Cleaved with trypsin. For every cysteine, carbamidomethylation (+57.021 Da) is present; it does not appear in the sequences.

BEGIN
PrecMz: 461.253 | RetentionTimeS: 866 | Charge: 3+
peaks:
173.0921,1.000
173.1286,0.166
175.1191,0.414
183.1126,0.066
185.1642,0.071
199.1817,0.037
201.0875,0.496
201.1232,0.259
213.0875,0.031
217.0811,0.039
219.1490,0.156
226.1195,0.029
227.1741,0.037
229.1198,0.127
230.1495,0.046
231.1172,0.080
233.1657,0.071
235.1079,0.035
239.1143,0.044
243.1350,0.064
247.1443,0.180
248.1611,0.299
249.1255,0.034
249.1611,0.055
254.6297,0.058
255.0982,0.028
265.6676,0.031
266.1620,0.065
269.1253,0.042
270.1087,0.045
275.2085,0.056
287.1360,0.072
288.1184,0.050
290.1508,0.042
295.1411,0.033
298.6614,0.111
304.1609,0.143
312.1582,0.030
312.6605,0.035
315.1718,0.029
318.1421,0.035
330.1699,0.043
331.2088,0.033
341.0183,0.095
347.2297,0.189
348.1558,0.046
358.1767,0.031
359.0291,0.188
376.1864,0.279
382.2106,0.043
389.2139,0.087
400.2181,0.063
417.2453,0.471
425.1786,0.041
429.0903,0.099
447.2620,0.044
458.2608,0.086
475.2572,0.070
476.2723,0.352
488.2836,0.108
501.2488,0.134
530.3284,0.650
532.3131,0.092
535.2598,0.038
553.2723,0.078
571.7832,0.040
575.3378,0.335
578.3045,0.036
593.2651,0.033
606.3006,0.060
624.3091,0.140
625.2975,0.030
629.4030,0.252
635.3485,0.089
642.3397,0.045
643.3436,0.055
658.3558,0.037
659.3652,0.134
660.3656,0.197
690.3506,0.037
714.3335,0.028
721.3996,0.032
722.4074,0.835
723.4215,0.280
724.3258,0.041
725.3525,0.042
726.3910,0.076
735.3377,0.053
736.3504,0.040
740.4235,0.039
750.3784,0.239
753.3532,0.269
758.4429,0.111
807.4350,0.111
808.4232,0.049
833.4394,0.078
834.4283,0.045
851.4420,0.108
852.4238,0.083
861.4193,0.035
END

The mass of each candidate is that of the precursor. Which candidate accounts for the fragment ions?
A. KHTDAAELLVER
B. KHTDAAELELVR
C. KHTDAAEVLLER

Candidate C, KHTDAAEVLLER.

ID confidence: secure
Peak labels: {"530.3284": "y4", "417.2453": "y3", "175.1191": "y1", "753.3532": "b7", "629.4030": "y5", "304.1609": "y2", "624.3091": "b6", "758.4429": "y6", "852.4238": "b8", "553.2723": "b5", "287.1360": "y2-NH3", "266.1620": "b2", "400.2181": "y3-NH3", "606.3006": "b6-H2O", "735.3377": "b7-H2O", "288.1184": "int. TDA", "270.1087": "int. TDA-H2O", "425.1786": "int. HTDA", "740.4235": "y6-H2O", "535.2598": "b5-H2O", "312.6605": "b6²⁺", "265.6676": "y4²⁺"}